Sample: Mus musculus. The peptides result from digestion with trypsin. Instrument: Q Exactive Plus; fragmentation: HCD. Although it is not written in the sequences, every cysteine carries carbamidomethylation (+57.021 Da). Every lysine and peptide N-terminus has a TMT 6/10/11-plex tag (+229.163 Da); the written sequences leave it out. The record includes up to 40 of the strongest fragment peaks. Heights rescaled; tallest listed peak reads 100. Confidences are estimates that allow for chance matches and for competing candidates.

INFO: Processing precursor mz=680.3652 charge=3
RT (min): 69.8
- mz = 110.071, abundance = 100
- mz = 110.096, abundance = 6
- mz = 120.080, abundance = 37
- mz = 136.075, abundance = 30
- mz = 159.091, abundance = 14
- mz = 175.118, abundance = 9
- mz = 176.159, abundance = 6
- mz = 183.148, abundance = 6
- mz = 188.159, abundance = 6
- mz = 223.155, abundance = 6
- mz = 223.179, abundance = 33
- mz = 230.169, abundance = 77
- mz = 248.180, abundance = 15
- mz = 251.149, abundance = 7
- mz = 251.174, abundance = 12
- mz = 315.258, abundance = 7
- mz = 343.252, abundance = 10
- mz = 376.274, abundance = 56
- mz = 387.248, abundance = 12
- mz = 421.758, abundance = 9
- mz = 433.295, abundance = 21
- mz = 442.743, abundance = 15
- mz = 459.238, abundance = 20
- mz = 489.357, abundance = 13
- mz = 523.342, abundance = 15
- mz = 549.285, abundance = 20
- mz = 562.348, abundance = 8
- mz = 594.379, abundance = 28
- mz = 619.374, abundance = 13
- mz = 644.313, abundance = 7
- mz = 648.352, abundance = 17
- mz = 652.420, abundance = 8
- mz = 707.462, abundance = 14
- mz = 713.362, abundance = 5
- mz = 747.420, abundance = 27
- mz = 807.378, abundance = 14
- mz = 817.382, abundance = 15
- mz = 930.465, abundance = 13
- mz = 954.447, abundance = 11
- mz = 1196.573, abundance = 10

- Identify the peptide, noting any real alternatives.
  FGDVVHFM[Oxidation]ELWGK, probability 0.99

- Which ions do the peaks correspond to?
  110.071 → imm. H
120.080 → imm. F
159.091 → imm. W
230.169 → whole tag
376.274 → y1+
433.295 → y2+
442.743 → b6++
549.285 → b3+
619.374 → y3+
648.352 → b4+
747.420 → b5+

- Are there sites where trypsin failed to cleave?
  No site was missed.

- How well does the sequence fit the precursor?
  The expected m/z is 680.3657, making the error -0.7 ppm.

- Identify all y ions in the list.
  y1, y2 and y3.